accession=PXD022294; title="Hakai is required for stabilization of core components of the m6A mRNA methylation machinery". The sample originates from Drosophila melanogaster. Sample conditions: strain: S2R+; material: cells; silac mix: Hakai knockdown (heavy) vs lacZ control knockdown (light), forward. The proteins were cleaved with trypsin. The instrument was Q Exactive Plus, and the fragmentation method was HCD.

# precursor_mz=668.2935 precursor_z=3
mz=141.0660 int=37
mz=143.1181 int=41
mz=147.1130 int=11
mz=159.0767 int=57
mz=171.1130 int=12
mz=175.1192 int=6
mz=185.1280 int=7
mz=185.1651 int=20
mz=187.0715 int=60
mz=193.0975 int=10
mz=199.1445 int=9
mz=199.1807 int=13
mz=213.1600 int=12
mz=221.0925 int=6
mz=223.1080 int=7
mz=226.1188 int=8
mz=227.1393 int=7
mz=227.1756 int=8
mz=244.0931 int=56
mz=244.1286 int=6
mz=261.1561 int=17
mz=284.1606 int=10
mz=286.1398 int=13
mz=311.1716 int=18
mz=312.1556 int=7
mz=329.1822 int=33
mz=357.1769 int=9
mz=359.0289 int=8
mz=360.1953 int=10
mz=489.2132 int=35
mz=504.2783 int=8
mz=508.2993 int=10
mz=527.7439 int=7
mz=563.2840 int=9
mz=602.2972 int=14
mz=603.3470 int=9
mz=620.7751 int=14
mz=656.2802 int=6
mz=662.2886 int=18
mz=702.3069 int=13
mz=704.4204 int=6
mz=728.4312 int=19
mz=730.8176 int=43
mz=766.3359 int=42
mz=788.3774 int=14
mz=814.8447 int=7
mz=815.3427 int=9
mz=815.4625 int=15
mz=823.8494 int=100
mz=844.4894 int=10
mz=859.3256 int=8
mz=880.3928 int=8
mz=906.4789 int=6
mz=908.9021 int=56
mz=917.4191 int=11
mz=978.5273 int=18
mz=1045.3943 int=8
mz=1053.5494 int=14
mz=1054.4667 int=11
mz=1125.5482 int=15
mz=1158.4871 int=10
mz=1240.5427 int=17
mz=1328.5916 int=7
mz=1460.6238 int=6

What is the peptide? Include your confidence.
GEGIDAGYGEHEWIC(+125.05)NK (prob. 99%)

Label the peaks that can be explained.
int GI-CO: 143.12
y1: 147.11
a2: 159.08
int GI: 171.11
b2: 187.07
int GY-CO: 193.10
int GY: 221.09
b3: 244.09
y2-NH3: 244.13
y2: 261.16
int GID: 286.14
a4: 329.18
b4: 357.18
y3: 489.21
y7(2+): 527.74
y4: 602.30
y9(2+): 620.78
prec-H2O(3+): 662.29
y10(2+): 702.31
y11(2+): 730.82
y12(2+): 766.34
y5: 788.38
y13-H2O(2+): 814.84
y13-NH3(2+): 815.34
y13(2+): 823.85
y14(2+): 880.39
y15(2+): 908.90
y6: 917.42
y9: 1240.54
y11: 1460.62

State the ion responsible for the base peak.
The ion y13(2+) accounts for m/z 823.8494: the last 13 residues (DAGYGEHEWICNK), charge 2+.

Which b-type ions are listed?
b2, b3 and b4.

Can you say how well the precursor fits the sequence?
The calculated value is m/z 668.2915, and the resulting error is +3.0 ppm.